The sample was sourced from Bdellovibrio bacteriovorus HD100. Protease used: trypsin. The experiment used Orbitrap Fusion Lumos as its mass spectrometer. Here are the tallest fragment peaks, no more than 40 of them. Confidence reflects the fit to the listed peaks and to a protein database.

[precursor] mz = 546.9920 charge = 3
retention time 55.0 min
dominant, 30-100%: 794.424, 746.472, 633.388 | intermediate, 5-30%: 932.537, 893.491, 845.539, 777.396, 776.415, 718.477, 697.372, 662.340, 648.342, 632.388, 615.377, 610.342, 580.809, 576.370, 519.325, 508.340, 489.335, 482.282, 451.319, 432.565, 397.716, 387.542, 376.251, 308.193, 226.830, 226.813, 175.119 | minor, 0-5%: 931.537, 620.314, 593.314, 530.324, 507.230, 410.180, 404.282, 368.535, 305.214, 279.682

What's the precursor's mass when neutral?
First m/z − 1.00728, then × 3: 1637.954 Da.

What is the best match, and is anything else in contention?
[TMTpro]-AISGIVPSQGHIR
Conf.: 99%
Also possible: n/a

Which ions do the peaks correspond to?
175.119 → y1
305.214 → whole tag
376.251 → b1
397.716 → y7^2+
410.180 → int SQGH
482.282 → y4
489.335 → b2
507.230 → int PSQGH
576.370 → b3
593.314 → y5-17
610.342 → y5
615.377 → b4-18
620.314 → int PSQGHI
633.388 → b4
697.372 → y6
718.477 → a5
746.472 → b5
776.415 → y7-18
777.396 → y7-17
794.424 → y7
845.539 → b6
893.491 → y8